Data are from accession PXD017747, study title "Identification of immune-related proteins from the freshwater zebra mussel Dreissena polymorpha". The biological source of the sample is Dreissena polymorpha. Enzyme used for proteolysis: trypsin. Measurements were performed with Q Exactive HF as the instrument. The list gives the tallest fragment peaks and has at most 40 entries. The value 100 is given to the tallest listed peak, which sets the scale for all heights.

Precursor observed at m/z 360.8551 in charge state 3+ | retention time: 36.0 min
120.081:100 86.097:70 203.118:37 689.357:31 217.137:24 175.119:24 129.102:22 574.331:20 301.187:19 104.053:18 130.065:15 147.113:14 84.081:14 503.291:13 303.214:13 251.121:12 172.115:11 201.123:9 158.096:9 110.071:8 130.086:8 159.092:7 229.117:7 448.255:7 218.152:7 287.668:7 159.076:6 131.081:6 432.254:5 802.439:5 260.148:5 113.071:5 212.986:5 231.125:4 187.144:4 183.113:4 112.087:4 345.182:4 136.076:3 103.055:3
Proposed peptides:
1. FMLDAAEKR: 99%
Modifications: none | Elemental formula: C47H77N13O14S | Monoisotopic mass: 1079.5434 Da | Precursor error: +0.1 ppm | Share of listed intensity explained: 60% | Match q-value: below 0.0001 | Precursor neutral mass: 1079.543 Da | Order not fixed by the main ion series: F1-M2
Fragment ions:
ion	m/z
y1+	175.119
y2+	303.214
y3+	432.254
y4+	503.291
y5+	574.331
y5++	287.668
y6+	689.357
y6++	345.182
y7+	802.439
a2+	251.121
LD-CO internal	201.123
LD internal	229.117
K-NH3 immonium	84.081
L/I immonium	86.097
M immonium	104.053
R-NH3 immonium	112.087
F immonium	120.081